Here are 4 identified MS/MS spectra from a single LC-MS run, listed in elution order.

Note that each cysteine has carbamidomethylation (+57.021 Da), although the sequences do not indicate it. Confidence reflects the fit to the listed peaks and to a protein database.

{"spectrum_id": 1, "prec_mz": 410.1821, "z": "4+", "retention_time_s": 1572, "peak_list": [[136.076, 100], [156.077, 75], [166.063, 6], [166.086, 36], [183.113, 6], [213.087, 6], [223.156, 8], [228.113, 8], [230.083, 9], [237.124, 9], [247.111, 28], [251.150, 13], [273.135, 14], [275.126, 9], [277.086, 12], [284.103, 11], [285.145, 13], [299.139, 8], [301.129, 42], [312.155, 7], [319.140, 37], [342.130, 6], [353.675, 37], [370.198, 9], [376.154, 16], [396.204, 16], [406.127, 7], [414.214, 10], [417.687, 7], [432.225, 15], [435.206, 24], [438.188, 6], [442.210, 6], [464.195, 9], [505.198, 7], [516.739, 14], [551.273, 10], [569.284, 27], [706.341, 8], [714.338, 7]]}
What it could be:
- VM(+15.99)EETYYHHIYH | 99%
Calculated monoisotopic mass: 1636.6980 Da
Matched intensity: 77%
Source protein: Protein adenylyltransferase FICD (FICD, Q9BVA6)
Location: 218-229
Neutral mass: 1636.699 Da
Residues the ladder does not order: V1-M2
Matched peaks:
  136.076 Imm-Y
  156.077 y1
  183.113 b2-CH4SO
  223.156 internal-HI-CO
  247.111 b2
  251.150 internal-HI
  275.126 internal-HH
  277.086 internal-M(+15.99)E
  285.145 y4++
  301.129 y2-H2O
  312.155 b3-CH4SO
  319.140 y2
  353.675 y5++
  376.154 b3
  406.127 internal-M(+15.99)EE
  414.214 y3-H2O
  432.225 y3
  435.206 y6++
  438.188 internal-YHH
  464.195 internal-YYH
  505.198 b4
  516.739 y7++
  551.273 y4-H2O
  569.284 y4
  706.341 y5

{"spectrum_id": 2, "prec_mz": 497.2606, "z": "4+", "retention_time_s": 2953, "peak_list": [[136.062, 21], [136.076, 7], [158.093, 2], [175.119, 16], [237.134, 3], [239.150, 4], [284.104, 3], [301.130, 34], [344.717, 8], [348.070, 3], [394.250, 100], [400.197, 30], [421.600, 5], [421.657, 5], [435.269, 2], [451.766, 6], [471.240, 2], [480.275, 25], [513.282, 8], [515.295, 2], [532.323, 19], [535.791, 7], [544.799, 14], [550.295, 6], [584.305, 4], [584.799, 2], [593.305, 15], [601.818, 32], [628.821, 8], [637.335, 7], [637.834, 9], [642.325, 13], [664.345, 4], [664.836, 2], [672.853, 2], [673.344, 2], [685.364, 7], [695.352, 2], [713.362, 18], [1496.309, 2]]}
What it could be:
- YHVLEAANEGDVRPFIR | 99%
Calculated monoisotopic mass: 1985.0119 Da
Matched intensity: 87%
Source protein: Protein adenylyltransferase FICD (FICD, Q9BVA6)
Location: 400-416
Neutral mass: 1985.013 Da
Residues the ladder does not order: Y1-H2, F15-I16
Matched peaks:
  136.076 Imm-Y
  158.093 y1-NH3
  175.119 y1
  237.134 internal-HV
  301.130 b2
  344.717 y5++
  394.250 y6++
  400.197 b3
  435.269 y3
  451.766 y7++
  480.275 y8++
  513.282 b4
  515.295 y4-NH3
  532.323 y4
  535.791 y9-H2O++
  544.799 y9++
  593.305 y10-NH3++
  601.818 y10++
  628.821 y11-NH3++
  637.335 y11++
  637.834 y11++ isotope
  642.325 b5
  664.345 y12-NH3++
  672.853 y12++
  685.364 a6
  695.352 b6-H2O
  713.362 b6

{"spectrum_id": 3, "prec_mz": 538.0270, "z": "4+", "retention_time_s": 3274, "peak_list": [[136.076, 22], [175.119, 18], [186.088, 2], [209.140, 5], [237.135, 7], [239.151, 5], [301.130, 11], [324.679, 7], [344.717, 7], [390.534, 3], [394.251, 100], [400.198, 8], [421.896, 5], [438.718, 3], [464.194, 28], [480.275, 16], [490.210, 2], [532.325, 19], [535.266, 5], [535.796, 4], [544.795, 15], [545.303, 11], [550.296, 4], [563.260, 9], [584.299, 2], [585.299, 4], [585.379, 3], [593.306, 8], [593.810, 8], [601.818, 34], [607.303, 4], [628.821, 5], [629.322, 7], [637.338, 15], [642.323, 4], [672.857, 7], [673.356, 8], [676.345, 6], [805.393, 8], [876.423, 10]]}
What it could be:
- YYHVLEAANEGDVRPFIR | 99%
Calculated monoisotopic mass: 2148.0752 Da
Matched intensity: 86%
Source protein: Protein adenylyltransferase FICD (FICD, Q9BVA6)
Location: 399-416
Neutral mass: 2148.079 Da
Residues the ladder does not order: Y1-H3, G11-D12, P15-I17
Matched peaks:
  136.076 Imm-Y
  175.119 y1
  186.088 internal-AN
  209.140 internal-HV-CO
  237.135 internal-HV
  301.130 internal-YH
  344.717 y5++
  394.251 y6++
  400.198 internal-YHV
  438.718 b7++
  464.194 b3
  480.275 y8++
  532.325 y4
  535.266 a4
  535.796 y9-H2O++
  544.795 y9++
  563.260 b4
  593.306 y10-NH3++
  593.810 y10-NH3++ isotope
  601.818 y10++
  628.821 y11-NH3++
  637.338 y11++
  672.857 y12++
  673.356 y12++ isotope
  676.345 b5
  805.393 b6
  876.423 b7

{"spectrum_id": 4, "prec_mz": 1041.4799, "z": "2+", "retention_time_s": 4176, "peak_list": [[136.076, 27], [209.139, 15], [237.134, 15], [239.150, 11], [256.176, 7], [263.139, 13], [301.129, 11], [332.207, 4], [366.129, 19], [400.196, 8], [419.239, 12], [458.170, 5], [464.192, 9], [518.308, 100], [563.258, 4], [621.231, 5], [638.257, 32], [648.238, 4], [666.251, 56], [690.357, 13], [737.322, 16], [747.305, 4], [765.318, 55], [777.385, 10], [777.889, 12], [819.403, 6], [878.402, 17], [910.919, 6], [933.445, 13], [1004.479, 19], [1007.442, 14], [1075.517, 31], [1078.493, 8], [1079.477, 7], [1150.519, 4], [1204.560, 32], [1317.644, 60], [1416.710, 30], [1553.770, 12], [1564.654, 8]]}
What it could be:
- SDYYHVLEAANEGDVRPF | 99%
Calculated monoisotopic mass: 2080.9490 Da
Matched intensity: 94%
Source protein: Protein adenylyltransferase FICD (FICD, Q9BVA6)
Location: 397-414
Neutral mass: 2080.945 Da
Residues the ladder does not order: S1-Y3, G13-D14, P17-F18
Matched peaks:
  136.076 Imm-Y
  209.139 internal-HV-CO
  237.134 internal-HV
  256.176 internal-VR
  263.139 y2
  301.129 internal-YH
  366.129 b3
  400.196 internal-YHV
  419.239 y3
  464.192 internal-YYH
  518.308 y4
  563.258 internal-YYHV
  638.257 a5
  648.238 b5-H2O
  666.251 b5
  690.357 y6
  737.322 a6
  747.305 b6-H2O
  765.318 b6
  777.385 y14++
  777.889 y14++ isotope
  819.403 y7
  878.402 b7
  933.445 y8
  1004.479 y9
  1007.442 b8
  1075.517 y10
  1078.493 b9
  1204.560 y11
  1317.644 y12
  1416.710 y13
  1553.770 y14
  1564.654 b14

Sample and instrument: The sample originates from Homo sapiens. For these spectra the fragmentation method was HCD.